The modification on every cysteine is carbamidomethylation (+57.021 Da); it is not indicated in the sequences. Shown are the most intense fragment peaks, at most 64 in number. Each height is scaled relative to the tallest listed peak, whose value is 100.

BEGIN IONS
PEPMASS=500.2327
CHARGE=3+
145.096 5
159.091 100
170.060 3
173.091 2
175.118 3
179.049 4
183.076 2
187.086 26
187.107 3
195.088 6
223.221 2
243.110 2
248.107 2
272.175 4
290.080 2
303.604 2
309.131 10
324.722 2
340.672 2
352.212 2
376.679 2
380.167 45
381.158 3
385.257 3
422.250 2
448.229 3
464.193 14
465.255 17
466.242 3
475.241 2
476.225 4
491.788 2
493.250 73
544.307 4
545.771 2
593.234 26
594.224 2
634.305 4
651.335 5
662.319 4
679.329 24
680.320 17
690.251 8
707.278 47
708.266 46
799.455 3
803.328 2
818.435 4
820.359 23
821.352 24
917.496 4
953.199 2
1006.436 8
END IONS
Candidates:
* HGNALWLNEREC (prob. 99%)
Mods: only the fixed ones | Monoisotopic mass: 1497.6783 Da | Explained intensity: 69% | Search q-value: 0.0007 | Cleavage: one end was not made by the enzyme | Stretches of unproven order: H1-G2, R10-E11
Fragment ions:
y1 179.049
y3 464.193
y4 593.234
y5 707.278
y6 820.359
y7 1006.436
b2 195.088
b3 309.131
b4 380.167
b5 493.250
b6 679.329
y2-H2O 290.080
y5-NH3 690.251
y6-NH3 803.328
b5-H2O 475.241
b5-NH3 476.225
a5 465.255
a6 651.335
int. GNA 243.110
immonium W 159.091

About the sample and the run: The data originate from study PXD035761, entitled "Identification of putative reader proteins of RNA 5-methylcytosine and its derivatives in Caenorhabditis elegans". The sample originates from Caenorhabditis elegans. Experimental condition: material: whole worm lysate, RNA bait pulldown; time: gravid adult; medium: NGM plates with E. coli HB101. The digestion used trypsin. MS instrument: Q Exactive. Charge deconvolution was applied to those fragments whose charge was readable.